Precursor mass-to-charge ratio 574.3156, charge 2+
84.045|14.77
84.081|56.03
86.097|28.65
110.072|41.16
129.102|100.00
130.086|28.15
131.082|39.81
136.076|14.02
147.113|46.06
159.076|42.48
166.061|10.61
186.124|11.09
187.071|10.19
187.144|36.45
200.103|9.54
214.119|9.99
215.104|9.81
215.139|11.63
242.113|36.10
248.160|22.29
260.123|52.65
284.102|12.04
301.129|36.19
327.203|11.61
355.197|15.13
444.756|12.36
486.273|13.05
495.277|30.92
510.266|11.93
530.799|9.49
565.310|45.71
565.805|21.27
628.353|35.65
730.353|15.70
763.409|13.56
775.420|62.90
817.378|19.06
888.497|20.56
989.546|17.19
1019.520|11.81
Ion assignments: {"y1-18": 129.102, "y6": 775.420, "Imm-K-17": 84.081, "b3": 260.123, "y1": 147.113, "precursor-18(2+)": 565.310, "b2": 159.076, "Imm-H": 110.072, "a2": 131.082, "int TL-28": 187.144, "b3-18": 242.113, "y5": 628.353, "y8(2+)": 495.277, "Imm-L/I": 86.097, "y1-17": 130.086, "y2": 248.160, "precursor-17(2+)": 565.805, "y7": 888.497, "y8": 989.546, "b4-18": 355.197, "b7": 763.409, "y8-18(2+)": 486.273, "y7(2+)": 444.756, "int TL": 215.139, "y9(2+)": 530.799}
Interpretation: SATLFSRHTK (0.99)
Intensity explained: 80% | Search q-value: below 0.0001 | Order taken from the database: S6-R7

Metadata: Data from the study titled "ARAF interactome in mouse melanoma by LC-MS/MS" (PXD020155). The sample analysed here came from Mus musculus. The study asks which proteins bind ARAF in NRAS-mutated mouse melanoma cells. Endogenous ARAF was immunoprecipitated from ARAF-only cells (BRAF and CRAF double knockout, 5 replicates) and from control cells with shRNA knockdown of ARAF (4 replicates). The immune complexes were compared by label-free quantitative LC-MS/MS. Sample conditions: strain: NRAS-mutated mouse melanoma cells; material: cultured melanoma cells; medium: HAM F-12 with 10% fetal bovine serum; extract: anti-ARAF immunoprecipitation, on-bead tryptic digest. Protease: trypsin. Fragmentation was carried out by HCD, with Q Exactive HF-X as the instrument.